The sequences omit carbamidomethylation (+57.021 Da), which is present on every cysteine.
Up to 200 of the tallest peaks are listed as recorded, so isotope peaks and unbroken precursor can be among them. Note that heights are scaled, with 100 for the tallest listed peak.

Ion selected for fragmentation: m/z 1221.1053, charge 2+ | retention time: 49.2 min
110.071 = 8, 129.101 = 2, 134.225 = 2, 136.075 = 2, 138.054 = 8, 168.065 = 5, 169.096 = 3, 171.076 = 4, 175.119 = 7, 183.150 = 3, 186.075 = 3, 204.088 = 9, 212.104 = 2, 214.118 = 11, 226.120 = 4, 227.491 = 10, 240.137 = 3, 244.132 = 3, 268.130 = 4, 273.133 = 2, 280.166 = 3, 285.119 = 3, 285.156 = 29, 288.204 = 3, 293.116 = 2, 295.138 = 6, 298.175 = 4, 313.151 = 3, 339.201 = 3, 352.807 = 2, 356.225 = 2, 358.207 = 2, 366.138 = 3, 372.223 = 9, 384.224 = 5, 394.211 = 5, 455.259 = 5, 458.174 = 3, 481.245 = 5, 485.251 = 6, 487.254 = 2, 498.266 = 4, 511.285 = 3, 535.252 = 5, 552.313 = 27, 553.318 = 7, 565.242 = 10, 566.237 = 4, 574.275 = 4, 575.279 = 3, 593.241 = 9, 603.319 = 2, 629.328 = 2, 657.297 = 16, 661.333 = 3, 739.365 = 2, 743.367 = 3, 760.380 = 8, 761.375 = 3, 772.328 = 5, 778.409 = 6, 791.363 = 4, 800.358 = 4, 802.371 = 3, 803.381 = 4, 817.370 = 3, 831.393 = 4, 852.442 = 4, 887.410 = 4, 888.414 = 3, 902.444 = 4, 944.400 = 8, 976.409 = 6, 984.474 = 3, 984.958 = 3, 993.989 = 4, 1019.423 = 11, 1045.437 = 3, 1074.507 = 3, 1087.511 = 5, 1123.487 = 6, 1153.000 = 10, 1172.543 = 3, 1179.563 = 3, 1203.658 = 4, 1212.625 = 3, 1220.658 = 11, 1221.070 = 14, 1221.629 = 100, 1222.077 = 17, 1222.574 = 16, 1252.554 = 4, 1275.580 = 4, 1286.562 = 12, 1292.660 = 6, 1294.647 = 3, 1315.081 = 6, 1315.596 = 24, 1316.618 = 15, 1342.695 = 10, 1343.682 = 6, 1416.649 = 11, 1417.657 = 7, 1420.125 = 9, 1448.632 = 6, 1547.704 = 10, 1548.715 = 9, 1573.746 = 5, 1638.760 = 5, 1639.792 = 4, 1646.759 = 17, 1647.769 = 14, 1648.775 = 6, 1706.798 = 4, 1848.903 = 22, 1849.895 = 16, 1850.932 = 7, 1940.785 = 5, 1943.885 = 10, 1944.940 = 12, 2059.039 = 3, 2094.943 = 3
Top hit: VNAVNPTVVMTPMGQAAWSDPQK
Match probability: 99%
PTMs: none | Elemental formula: C106H169N29O33S2 | Theoretical neutral mass: 2440.1879 Da | Precursor mass error: +3.3 ppm | Share of listed intensity explained: 24% | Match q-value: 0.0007 | Protein: L-xylulose reductase (DCXR, Q1JP75) | Location: 174-196 | Protein's organism: Bos taurus | Observed mass: 2440.196 Da | Residues the ladder does not order: V1-N2, P6-V8, P12-M13, G14-Q15, A17-W18, P21-K23
Peak identities:
y3	372.223
y4	487.254
y5	574.275
y7	831.393
y8	902.444
y10	1087.511
y12	1315.596
y13	1416.649
y14	1547.704
y15	1646.759
b2	214.118
b3	285.156
b4	384.224
b5	498.266
y1-H2O	129.101
b3-NH3	268.130
b5-NH3	481.245
b8-NH3	778.409
int PTV-H2O	280.166
int NPT-H2O	295.138
int PTV	298.175
int NPT	313.151
int PTVVMT	629.328
y5 13C	575.279
y13 13C	1417.657
y14 13C	1548.715
y15 13C	1647.769
y15 13C2	1648.775

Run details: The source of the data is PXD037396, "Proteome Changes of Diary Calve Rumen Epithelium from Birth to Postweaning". Sample origin: Bos taurus. The sample: strain: Holstein; material: rumen epithelium. Digested with trypsin. How were the spectra acquired? On Q Exactive HF, using HCD.